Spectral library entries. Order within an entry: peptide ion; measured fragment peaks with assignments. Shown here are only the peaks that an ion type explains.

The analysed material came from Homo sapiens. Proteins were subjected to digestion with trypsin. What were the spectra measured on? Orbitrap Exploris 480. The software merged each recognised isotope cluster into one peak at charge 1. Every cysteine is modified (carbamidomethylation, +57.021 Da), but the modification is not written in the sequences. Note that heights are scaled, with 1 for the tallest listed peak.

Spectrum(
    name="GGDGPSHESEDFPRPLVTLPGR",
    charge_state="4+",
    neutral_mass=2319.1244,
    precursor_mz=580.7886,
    peaks={
    165.1011: (0.18, "y3(2+)"),
    173.0567: (0.05, "internal GD"),
    175.1202: (0.11, "y1"),
    201.1245: (0.08, "internal VT"),
    230.0785: (0.13, "b3"),
    232.1414: (0.04, "y2"),
    287.1013: (0.05, "b4"),
    313.1921: (0.04, "y6-17(2+)"),
    329.1947: (0.68, "y3"),
    354.1423: (0.11, "internal SHE"),
    442.2799: (0.10, "y4"),
    543.3287: (0.17, "y5"),
    925.4850: (0.07, "y16(2+)"),
    968.9957: (0.04, "y17(2+)"),
    1068.3917: (0.13, "b11"),
    1105.6884: (0.44, "y10"),
    1252.7610: (0.38, "y11"),
    1367.7867: (0.29, "y12"),
    1496.8184: (0.10, "y13"),
    1583.8595: (0.20, "y14"),
    1678.7520: (0.30, "b16"),
    1694.9006: (0.04, "y15-18"),
    1712.9042: (0.23, "y15"),
    1759.8143: (0.06, "b17-18"),
    1777.8204: (0.28, "b17"),
    1849.9628: (0.22, "y16"),
    1860.8606: (0.36, "b18-18"),
    1878.8722: (0.34, "b18"),
    1918.9941: (0.04, "y17-18"),
    1936.9984: (0.10, "y17"),
    1991.9615: (0.04, "b19"),
    2016.0387: (0.07, "y18-18"),
    2034.0471: (0.43, "y18"),
    2073.0598: (0.10, "y19-18"),
    2091.0701: (1.00, "y19"),
    2188.0769: (0.19, "y20-18"),
    2206.0972: (0.70, "y20")
}
)
Match probability: 0.99

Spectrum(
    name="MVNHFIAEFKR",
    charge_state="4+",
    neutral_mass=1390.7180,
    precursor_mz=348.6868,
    peaks={
    152.1116: (0.02, "y2(2+)"),
    157.1344: (0.04, "internal IA-28"),
    173.0931: (0.03, "internal AE-28"),
    175.1197: (0.28, "y1"),
    185.1288: (0.04, "internal IA"),
    186.1243: (0.03, "internal VN-28"),
    201.0882: (0.04, "internal AE"),
    203.1218: (0.25, "a2"),
    214.1192: (0.06, "internal VN"),
    217.1341: (0.04, "y3-17(2+)"),
    224.1132: (0.04, "internal NH-28"),
    225.6459: (0.67, "y3(2+)"),
    231.1173: (0.02, "b2"),
    252.1102: (0.16, "internal NH"),
    285.1343: (0.08, "internal HF"),
    303.2154: (0.31, "y2"),
    351.1784: (0.08, "internal VNH"),
    399.1790: (0.07, "internal NHF"),
    450.2847: (0.39, "y3"),
    482.2219: (0.04, "b4"),
    498.2480: (0.10, "internal VNHF"),
    512.2631: (0.08, "internal NHFI"),
    515.7791: (0.02, "y8-17(2+)"),
    561.3169: (0.18, "y4-18"),
    579.3276: (0.43, "y4"),
    629.2952: (0.02, "b5"),
    632.3536: (0.02, "y5-18"),
    633.3395: (0.02, "y5-17"),
    650.3659: (1.00, "y5"),
    763.4493: (0.21, "y6"),
    910.5207: (0.47, "y7"),
    1047.5789: (0.87, "y8"),
    1144.5942: (0.12, "y9-17"),
    1161.6190: (0.74, "y9"),
    1243.6656: (0.37, "y10-17"),
    1260.6907: (0.70, "y10")
}
)
Match probability: 0.99

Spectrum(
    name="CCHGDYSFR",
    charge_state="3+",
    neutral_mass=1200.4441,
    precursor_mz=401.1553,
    peaks={
    133.0437: (0.17, "a1"),
    136.0764: (0.92, "Y immonium"),
    158.0932: (0.07, "y1-17"),
    175.1199: (0.38, "y1"),
    205.1151: (0.05, "y3(2+)"),
    229.5684: (0.14, "b3(2+)"),
    305.1605: (0.05, "y2-17"),
    310.1154: (0.07, "internal HGD"),
    322.1888: (0.50, "y2"),
    409.2218: (1.00, "y3"),
    458.1261: (0.04, "b3"),
    470.1450: (0.05, "internal CHGD"),
    515.1483: (0.04, "b4"),
    554.2678: (0.05, "y4-18"),
    572.2849: (0.52, "y4"),
    630.1789: (0.57, "b5"),
    687.3090: (0.12, "y5"),
    744.3343: (0.29, "y6"),
    765.2462: (0.20, "a6"),
    793.2401: (0.04, "b6"),
    881.3931: (0.18, "y7"),
    1023.4052: (0.12, "y8-18"),
    1201.4554: (0.16, "parent")
}
)
Match probability: 0.99